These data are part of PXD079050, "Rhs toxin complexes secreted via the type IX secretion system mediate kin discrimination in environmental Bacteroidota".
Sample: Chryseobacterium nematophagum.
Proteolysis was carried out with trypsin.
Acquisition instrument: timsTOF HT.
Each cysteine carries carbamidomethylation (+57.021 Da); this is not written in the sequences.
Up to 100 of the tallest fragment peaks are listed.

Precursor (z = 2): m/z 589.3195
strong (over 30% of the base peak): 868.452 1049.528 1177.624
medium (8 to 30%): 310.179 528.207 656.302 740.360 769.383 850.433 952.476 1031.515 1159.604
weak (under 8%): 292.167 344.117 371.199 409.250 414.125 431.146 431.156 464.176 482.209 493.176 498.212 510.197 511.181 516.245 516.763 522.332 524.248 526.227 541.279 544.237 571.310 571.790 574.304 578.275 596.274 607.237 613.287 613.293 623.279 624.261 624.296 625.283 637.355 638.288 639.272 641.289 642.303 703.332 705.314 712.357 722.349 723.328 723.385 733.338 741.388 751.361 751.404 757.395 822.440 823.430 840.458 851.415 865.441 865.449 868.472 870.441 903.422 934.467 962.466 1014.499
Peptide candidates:
  KPSNNDIVYK - 99%
Theoretical neutral mass: 1176.6139 Da | Share of listed intensity explained: 77% | Bond coverage: 9 of 9 | Order not shown by the fragments: none
Ion assignments:
  1177.624 p
  1049.528 y9
  868.452 b8
  769.383 b7
  952.476 y8
  656.302 b6
  528.207 int. PSNND
  310.179 y2
  850.433 b8-18
  1031.515 b9
  641.289 int. PSNNDI
  751.361 b7-18
  639.272 b6-17
  522.332 y4
  840.458 a8
  741.388 a7
  409.250 y3
  865.441 y7
  934.467 y8-18
  638.288 b6-18
  851.415 b8-17
  637.355 y5
  431.156 int. SNND
  751.404 y6
  541.279 b5
  524.248 b5-17
  292.167 y2-18
  516.763 y9-17^2
  1014.499 b9-17